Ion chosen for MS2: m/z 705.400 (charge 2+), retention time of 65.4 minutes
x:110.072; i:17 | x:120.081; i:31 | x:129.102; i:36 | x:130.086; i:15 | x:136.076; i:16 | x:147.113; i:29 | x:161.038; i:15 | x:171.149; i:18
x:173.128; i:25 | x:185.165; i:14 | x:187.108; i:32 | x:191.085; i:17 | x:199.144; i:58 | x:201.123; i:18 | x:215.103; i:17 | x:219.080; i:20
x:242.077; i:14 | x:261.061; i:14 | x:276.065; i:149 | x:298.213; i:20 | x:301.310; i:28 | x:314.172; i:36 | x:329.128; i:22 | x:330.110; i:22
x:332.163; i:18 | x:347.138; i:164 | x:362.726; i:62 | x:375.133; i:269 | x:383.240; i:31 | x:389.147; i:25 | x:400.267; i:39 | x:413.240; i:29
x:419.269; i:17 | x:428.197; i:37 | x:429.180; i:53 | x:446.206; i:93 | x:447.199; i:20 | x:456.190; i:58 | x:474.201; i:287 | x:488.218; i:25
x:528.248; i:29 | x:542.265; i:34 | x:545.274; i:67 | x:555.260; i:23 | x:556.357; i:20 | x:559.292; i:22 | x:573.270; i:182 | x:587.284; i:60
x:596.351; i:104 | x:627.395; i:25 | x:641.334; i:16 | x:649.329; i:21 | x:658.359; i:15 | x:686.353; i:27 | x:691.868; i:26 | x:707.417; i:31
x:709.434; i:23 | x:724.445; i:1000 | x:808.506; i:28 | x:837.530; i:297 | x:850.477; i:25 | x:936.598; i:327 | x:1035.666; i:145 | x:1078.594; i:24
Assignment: LRDMGIVDILHK [50%] / anything else [50%]
Observed mass: 1408.785 Da
Marked peaks:
724.445: y(6)
837.530: y(7)
362.726: y(6) 2+
129.102: y(1)-H2O
707.417: y(6)-NH3
147.113: y(1)
110.072: immonium H
419.269: y(7) 2+
130.086: y(1)-NH3

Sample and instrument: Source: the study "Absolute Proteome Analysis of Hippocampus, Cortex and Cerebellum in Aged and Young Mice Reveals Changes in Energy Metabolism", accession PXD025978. The origin of the sample is Mus musculus. Experimental condition: strain: C57BL/10J; extract: SDS lysate, MED FASP LysC and trypsin digest. Digest: trypsin. Instrument: Q Exactive HF, HCD.